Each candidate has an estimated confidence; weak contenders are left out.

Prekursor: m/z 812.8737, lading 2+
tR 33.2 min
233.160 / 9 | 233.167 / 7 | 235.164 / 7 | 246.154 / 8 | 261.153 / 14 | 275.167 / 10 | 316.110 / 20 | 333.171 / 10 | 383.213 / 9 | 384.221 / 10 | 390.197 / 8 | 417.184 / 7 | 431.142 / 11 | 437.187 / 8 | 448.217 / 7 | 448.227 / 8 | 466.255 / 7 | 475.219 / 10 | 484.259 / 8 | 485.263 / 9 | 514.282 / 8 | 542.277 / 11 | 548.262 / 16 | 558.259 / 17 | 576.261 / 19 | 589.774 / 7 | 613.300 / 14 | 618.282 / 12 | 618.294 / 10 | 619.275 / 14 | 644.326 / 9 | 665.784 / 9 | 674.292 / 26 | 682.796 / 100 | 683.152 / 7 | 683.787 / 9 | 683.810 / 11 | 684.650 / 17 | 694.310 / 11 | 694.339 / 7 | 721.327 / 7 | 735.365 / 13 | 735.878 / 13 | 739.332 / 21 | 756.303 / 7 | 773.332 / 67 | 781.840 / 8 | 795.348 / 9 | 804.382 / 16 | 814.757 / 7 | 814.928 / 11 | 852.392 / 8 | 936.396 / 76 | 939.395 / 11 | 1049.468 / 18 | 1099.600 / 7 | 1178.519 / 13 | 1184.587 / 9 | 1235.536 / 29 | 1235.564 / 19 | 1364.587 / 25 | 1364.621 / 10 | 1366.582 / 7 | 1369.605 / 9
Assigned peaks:
| m/z | ion |
|---|---|
| 246.154 | y2 +AR |
| 383.213 | y3 +H |
| 484.259 | y4 +T |
| 613.300 | y5 +E |
| 773.332 | y6 +C(cam) |
| 936.396 | y7 +Y |
| 1049.468 | y8 +L |
| 1178.519 | y9 +E |
| 1235.536 | y10 +G |
| 618.282 | y10++ |
| 1364.587 | y11 +E |
| 682.796 | y11++ |
| 739.332 | y12++ +I |
| 261.153 | b2 +FI |
| 390.197 | b3 +E |
| 576.261 | b5 +GE |
| 466.255 | y4-H2O |
| 756.303 | y6-NH3 |
| 674.292 | y11-NH3++ |
| 558.259 | b5-H2O |
| 233.167 | a2 |
| 316.110 | int(EGE) |
Plausible peptides: {"FIEGELYC(cam)ETHAR": "near certain, 99%"}
Chemical formula: C71H105N19O23S
Theoretical neutral mass: 1623.7351 Da
Precursor mass error: -1.4 ppm
Bonds covered: 11 of 12
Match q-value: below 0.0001
Source protein: PDZ and LIM domain protein 3 (PDLIM3, Q53GG5)
Measured neutral mass: 1623.733 Da
Cleavage: one end was not made by the enzyme
Order taken from the database: A12-R13

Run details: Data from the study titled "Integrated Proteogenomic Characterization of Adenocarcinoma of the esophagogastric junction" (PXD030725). Origin (species): Homo sapiens. Sample details: material: esophagogastric junction tissue. Proteolytic enzyme: trypsin. The experiment used autoflex as its mass spectrometer.